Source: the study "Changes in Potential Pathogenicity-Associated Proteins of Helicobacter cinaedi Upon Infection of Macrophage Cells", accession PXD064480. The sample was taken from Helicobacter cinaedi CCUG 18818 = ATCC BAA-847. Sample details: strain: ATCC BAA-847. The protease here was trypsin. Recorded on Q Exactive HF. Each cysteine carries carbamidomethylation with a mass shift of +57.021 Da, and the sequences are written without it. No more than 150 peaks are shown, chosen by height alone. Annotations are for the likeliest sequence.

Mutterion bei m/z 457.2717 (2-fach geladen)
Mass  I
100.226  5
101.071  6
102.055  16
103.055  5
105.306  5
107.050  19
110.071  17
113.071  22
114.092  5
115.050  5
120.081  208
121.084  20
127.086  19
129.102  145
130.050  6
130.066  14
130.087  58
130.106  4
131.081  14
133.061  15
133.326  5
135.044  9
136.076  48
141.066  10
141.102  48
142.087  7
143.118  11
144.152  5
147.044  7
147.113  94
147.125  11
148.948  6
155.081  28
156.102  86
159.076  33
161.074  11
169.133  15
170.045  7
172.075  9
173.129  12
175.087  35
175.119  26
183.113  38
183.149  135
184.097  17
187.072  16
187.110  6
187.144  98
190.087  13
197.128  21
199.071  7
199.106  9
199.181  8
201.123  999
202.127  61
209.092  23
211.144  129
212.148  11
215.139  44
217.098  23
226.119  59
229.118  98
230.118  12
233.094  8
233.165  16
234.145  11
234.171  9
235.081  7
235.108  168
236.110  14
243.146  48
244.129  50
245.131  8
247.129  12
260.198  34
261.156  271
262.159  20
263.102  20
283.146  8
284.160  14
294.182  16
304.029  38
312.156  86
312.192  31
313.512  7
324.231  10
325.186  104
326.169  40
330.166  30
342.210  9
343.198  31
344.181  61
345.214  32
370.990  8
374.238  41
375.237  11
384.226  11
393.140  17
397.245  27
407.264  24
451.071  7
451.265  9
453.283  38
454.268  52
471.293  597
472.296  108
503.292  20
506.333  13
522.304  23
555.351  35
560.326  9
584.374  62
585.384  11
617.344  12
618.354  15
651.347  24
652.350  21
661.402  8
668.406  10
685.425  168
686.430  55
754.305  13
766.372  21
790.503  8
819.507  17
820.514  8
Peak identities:
a2: 201.12
y4: 471.29
y2: 261.16
y6: 685.43
y1-H2O: 129.10
LP-CO internal: 183.15
LP internal: 211.14
y4+i: 472.30
PIN internal: 325.19
b2: 229.12
IT-CO internal: 187.14
y1: 147.11
b3-H2O: 312.16
y5: 584.37
a2+i: 202.13
y1-NH3: 130.09
y6+i: 686.43
y4-NH3: 454.27
y2-NH3: 244.13
y2-H2O: 243.15
IT internal: 215.14
y3: 374.24
y4-H2O: 453.28
TLP internal: 312.19
b3: 330.17
IT-H2O internal: 197.13
y2+i: 262.16
TLP-H2O internal: 294.18
y3+i: 375.24
LP internal+i: 212.15
y2-NH3+i: 245.13
Leading candidate: DITLPINK - 0.99
Monoisotopic mass: 912.5280 Da
Mass error: +0.9 ppm
Bond coverage: 6 of 7
Species: Helicobacter cinaedi
Precursor neutral mass: 912.529 Da
Order not shown by the fragments: D1-I2